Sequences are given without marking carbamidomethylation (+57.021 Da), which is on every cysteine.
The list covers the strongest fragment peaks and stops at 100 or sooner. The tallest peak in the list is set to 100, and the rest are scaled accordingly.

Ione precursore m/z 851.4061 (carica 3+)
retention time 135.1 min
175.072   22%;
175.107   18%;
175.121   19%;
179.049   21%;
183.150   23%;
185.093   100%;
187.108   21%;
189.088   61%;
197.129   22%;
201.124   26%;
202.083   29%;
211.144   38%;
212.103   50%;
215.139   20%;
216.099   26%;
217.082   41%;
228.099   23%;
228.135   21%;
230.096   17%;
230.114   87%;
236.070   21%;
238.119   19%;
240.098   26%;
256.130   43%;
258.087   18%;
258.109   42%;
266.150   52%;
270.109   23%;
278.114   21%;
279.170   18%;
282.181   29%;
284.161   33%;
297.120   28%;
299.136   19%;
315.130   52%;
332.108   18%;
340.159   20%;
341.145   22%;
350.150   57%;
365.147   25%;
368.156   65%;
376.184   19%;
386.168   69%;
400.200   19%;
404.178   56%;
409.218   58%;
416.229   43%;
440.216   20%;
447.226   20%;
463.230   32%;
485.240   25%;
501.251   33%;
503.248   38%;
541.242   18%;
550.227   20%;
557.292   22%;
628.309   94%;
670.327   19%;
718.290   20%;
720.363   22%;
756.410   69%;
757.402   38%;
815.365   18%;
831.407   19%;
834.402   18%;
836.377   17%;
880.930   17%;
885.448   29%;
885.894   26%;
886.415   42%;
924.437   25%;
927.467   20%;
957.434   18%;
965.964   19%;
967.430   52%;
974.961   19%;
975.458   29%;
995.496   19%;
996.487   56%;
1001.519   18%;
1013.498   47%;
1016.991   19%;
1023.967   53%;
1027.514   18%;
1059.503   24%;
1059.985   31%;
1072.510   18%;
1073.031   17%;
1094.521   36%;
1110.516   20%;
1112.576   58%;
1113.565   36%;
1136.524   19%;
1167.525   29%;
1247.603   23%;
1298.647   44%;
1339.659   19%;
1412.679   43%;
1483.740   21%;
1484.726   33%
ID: SSTGAVTTSNYANWVQEKPDHLF 0.99
Modified residues: none
Molecular formula: C113H166N30O38
Precursor error: -0.6 ppm
Explained intensity: 40%
Cleavages seen: 16 of 22
Stretches of unproven order: T3-A5, N10-Y11, P19-D20, L22-F23
Peak assignments:
m/z 279.170: y2
m/z 416.229: y3
m/z 628.309: y5
m/z 756.410: y6
m/z 885.448: y7
m/z 1013.498: y8
m/z 1112.576: y9
m/z 1298.647: y10
m/z 1412.679: y11
m/z 1483.740: y12
m/z 880.930: y14++
m/z 924.437: y15++
m/z 974.961: y16++
m/z 175.072: b2
m/z 404.178: b5
m/z 503.248: b6
m/z 995.496: y8-H2O
m/z 996.487: y8-NH3
m/z 965.964: y16-H2O++
m/z 1016.991: y17-NH3++
m/z 258.109: b3-H2O
m/z 315.130: b4-H2O
m/z 386.168: b5-H2O
m/z 485.240: b6-H2O
m/z 1059.985: b20-H2O++
m/z 376.184: a5
m/z 212.103: internal TGA-H2O
m/z 228.135: internal GAV
m/z 230.114: internal TGA
m/z 365.147: internal SNY
m/z 400.200: internal NWV
m/z 463.230: internal PDHL
m/z 975.458: y16++ 13C

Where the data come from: Cleavage enzyme: trypsin. Instrument: Q Exactive HF, HCD.